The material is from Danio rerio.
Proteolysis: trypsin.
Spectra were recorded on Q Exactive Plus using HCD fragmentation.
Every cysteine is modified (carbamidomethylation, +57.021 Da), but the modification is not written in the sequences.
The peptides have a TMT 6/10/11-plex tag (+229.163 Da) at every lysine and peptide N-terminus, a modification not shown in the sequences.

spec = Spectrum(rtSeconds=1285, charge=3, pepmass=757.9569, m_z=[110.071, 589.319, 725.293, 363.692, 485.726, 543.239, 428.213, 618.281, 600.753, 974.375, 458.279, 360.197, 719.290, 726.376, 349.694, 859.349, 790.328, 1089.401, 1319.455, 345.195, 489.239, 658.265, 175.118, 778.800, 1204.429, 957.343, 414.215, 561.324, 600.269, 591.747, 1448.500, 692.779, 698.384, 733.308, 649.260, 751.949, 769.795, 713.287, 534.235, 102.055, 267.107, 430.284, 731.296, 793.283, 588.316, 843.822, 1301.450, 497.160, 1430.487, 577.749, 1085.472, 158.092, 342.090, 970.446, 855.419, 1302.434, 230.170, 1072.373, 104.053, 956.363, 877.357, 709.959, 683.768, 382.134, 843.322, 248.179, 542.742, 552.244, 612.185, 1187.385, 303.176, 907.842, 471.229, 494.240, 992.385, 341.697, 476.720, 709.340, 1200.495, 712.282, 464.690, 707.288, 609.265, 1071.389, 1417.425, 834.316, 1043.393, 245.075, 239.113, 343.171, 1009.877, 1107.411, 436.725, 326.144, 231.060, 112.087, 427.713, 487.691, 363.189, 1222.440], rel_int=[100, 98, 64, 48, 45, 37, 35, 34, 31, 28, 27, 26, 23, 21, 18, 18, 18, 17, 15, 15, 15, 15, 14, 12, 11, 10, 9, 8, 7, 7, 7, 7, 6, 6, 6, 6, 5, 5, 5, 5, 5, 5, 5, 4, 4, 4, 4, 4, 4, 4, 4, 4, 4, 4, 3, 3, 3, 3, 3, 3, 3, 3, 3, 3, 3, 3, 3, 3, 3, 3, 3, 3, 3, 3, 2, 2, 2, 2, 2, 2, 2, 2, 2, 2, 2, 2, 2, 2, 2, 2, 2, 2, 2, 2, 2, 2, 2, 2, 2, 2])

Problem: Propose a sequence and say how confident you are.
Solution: DLMHEDDDDS(+79.97)GDEEGQR
Chance of being right: 0.99

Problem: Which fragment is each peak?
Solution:
immonium E	102.055
immonium M	104.053
immonium H	110.071
immonium R-NH3	112.087
y1-NH3	158.092
y1	175.118
whole tag	230.170
internal-DD	231.060
internal-HE-CO	239.113
internal-ED	245.075
internal-HE	267.107
y2	303.176
y3-NH3	343.171
b1	345.195
y3	360.197
b4++	363.692
internal-HED	382.134
b5++	428.213
a2	430.284
b2	458.279
y4-H2O	471.229
b6-H2O++	476.720
b6++	485.726
y9-H3PO4++	487.691
y4	489.239
internal-HEDD	497.160
b7-H2O++	534.235
b7++	543.239
a3	561.324
b3	589.319
b8-H2O++	591.747
y5-H2O	600.269
b8++	600.753
y5	618.281
b9-H2O++	649.260
b9++	658.265
b10-H3PO4++	692.779
a4	698.384
precursor-H3PO4+++	725.293
b4	726.376
y6	733.308
precursor-H2O+++	751.949
b12-H3PO4++	778.800
y7	790.328
y14-H3PO4++	793.283
b13-H3PO4++	843.322
b13-H3PO4++ isotope	843.822
b5	855.419
y8-H3PO4	859.349
b14-H3PO4++	907.842
b6	970.446
y9-H3PO4	974.375
b7	1085.472
y10-H3PO4	1089.401
y10	1187.385
b8	1200.495
y11-H3PO4	1204.429
y12-H3PO4	1319.455
y12	1417.425
y13-H3PO4	1448.500

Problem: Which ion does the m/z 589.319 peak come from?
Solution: m/z 589.319 represents b3, namely the first 3 residues (DLM), charge 1+.

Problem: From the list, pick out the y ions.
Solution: y1, y2, y3, y4, y5, y6, y7, y10 and y12.

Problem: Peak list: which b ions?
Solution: b1, b2, b3, b4, b5, b6, b7, b8 and b9.

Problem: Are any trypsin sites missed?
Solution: No missed cleavages.